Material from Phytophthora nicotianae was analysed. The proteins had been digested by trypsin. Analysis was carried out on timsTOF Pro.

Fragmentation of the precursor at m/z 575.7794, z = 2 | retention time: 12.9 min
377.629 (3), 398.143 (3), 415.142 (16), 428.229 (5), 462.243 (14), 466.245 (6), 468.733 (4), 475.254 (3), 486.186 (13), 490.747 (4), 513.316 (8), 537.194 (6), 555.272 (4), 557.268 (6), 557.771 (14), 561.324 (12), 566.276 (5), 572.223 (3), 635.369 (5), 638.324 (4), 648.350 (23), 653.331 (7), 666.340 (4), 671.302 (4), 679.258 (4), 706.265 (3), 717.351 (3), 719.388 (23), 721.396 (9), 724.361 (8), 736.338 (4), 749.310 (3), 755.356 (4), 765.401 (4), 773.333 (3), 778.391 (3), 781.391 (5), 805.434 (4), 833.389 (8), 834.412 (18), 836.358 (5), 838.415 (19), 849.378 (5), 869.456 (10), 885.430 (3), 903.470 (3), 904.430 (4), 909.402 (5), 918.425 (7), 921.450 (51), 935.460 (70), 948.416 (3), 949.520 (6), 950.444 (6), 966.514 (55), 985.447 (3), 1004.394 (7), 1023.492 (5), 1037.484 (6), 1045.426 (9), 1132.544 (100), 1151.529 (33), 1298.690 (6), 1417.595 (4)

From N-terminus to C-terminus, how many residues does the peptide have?
10 residues.

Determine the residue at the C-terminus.
Arginine, written R.

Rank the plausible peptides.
{"QTSDASVTWR": 0.99}

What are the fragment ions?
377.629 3 unassigned
398.143 3 unassigned
415.142 16 b(4)-NH3
428.229 5 unassigned
462.243 14 y(3)
466.245 6 unassigned
468.733 4 unassigned
475.254 3 unassigned
486.186 13 b(5)-NH3
490.747 4 unassigned
513.316 8 unassigned
537.194 6 unassigned
555.272 4 unassigned
557.268 6 unassigned
557.771 14 unassigned
561.324 12 y(4)
566.276 5 unassigned
572.223 3 b(6)-H2O
635.369 5 unassigned
638.324 4 unassigned
648.350 23 y(5)
653.331 7 unassigned
666.340 4 unassigned
671.302 4 b(7)-H2O
679.258 4 unassigned
706.265 3 unassigned
717.351 3 unassigned
719.388 23 y(6)
721.396 9 unassigned
724.361 8 unassigned
736.338 4 unassigned
749.310 3 unassigned
755.356 4 unassigned
765.401 4 unassigned
773.333 3 b(8)-NH3
778.391 3 unassigned
781.391 5 unassigned
805.434 4 unassigned
833.389 8 unassigned
834.412 18 y(7)
836.358 5 unassigned
838.415 19 unassigned
849.378 5 unassigned
869.456 10 unassigned
885.430 3 unassigned
903.470 3 unassigned
904.430 4 y(8)-NH3
909.402 5 unassigned
918.425 7 unassigned
921.450 51 y(8)
935.460 70 unassigned
948.416 3 unassigned
949.520 6 unassigned
950.444 6 unassigned
966.514 55 unassigned
985.447 3 unassigned
1004.394 7 unassigned
1023.492 5 unassigned
1037.484 6 unassigned
1045.426 9 unassigned
1132.544 100 unassigned
1151.529 33 unassigned
1298.690 6 unassigned
1417.595 4 unassigned

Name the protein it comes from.
Uncharacterized protein (L916_15141, W2IDC4), residues 3600 to 3609 (not unique: other genes encoding it, 2).